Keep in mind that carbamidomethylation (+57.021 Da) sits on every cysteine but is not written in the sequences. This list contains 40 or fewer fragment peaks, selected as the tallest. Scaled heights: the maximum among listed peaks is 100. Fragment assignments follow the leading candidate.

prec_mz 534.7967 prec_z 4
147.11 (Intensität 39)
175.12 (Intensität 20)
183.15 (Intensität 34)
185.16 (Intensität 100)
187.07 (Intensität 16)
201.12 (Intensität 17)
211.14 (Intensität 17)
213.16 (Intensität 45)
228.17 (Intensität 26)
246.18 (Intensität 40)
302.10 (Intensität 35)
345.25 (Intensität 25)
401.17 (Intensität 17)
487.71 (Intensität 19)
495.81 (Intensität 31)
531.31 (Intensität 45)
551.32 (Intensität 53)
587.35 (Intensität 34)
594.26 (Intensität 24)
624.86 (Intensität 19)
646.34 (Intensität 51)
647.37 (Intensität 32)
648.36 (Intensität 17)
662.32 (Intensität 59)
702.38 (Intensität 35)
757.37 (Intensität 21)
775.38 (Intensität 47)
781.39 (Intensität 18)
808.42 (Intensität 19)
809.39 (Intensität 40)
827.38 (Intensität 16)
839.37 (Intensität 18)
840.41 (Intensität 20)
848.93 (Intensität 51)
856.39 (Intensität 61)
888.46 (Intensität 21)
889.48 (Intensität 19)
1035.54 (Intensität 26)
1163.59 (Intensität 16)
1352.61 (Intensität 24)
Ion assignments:
y1 +K 147.11
y2 +V 246.18
y3 +V 345.25
y5 +GE 531.31
y6 +D 646.34
y7 +E 775.38
y8 +L 888.46
y9 +F 1035.54
y10 +Q 1163.59
y15^2 848.93
b2 +VL 213.16
b10^2 551.32
b11^2 +F 624.86
y2-H2O 228.17
y7-H2O 757.37
y15-NH3^2 840.41
a2 185.16
internal PI-CO 183.15
internal EG 187.07
internal PI 211.14
internal EDG 302.10
internal DGEV 401.17
internal PIEGHQ 662.32
Putative peptide: VLVKPIEGHQFLEDGEVVK (confidence 99%)
Molecular formula: C98H158N24O29
Theoretical neutral mass: 2135.1627 Da
Precursor error: -2.3 ppm
Intensity explained: 65%
Backbone bonds with an ion: 11 of 18
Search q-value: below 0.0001
From protein: Uncharacterized protein (MEDL_33236, A0A8S3SGX1)
Residues: 58-76
Taxon: Mytilus edulis
Residues the ladder does not order: V1-L2, V3-K4, P5-H9, G15-E16

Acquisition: The biological source of the sample is Mytilus edulis. Recorded for this sample: material: digestive gland mitochondria; extract: phosphoprotein enrichment; treatment: normoxic control. Proteins were proteolysed with trypsin. The instrument used was Q Exactive.